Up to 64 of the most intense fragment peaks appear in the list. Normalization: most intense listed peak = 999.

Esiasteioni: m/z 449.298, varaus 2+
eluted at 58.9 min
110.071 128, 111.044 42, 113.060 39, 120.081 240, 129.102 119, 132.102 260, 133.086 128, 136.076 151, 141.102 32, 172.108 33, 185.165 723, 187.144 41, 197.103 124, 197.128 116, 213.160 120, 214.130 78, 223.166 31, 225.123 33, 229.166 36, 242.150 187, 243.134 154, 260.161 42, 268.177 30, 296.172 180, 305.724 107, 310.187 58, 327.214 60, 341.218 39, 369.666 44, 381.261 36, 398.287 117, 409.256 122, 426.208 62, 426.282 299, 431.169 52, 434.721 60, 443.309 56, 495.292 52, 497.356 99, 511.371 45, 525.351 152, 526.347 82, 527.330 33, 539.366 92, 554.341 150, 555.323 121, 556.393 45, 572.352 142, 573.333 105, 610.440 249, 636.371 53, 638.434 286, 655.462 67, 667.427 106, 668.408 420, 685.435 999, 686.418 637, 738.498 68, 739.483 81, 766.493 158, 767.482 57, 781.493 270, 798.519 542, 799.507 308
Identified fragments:
132.102  y1 +L
260.161  y2 +Q
685.435  y6
798.519  y7 +L
213.160  b2 +VL
426.282  b4 +GR
525.351  b5 +V
638.434  b6 +L
766.493  b7 +Q
242.150  y2-H2O
243.134  y2-NH3
668.408  y6-NH3
781.493  y7-NH3
409.256  b4-NH3
185.165  a2
398.287  a4
497.356  a5
610.440  a6
738.498  a7
214.130  GR internal
327.214  LGR internal
341.218  VLQ internal
Peptide: VLGRVLQL (very high)
Modifications: none; Monoisotopic mass: 896.5807 Da; Intensity explained: 57%; Protein's organism: Homo sapiens; Observed mass: 896.581 Da

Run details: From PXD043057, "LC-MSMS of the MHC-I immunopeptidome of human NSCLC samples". The sample under study is from Homo sapiens. Sample conditions: material: lung tumor tissue; clinical group: non-small cell lung carcinoma; extract: MHC class I immunoprecipitation (W6/32), eluted peptides. Digestion enzyme: none used. MS instrument: orbitrap.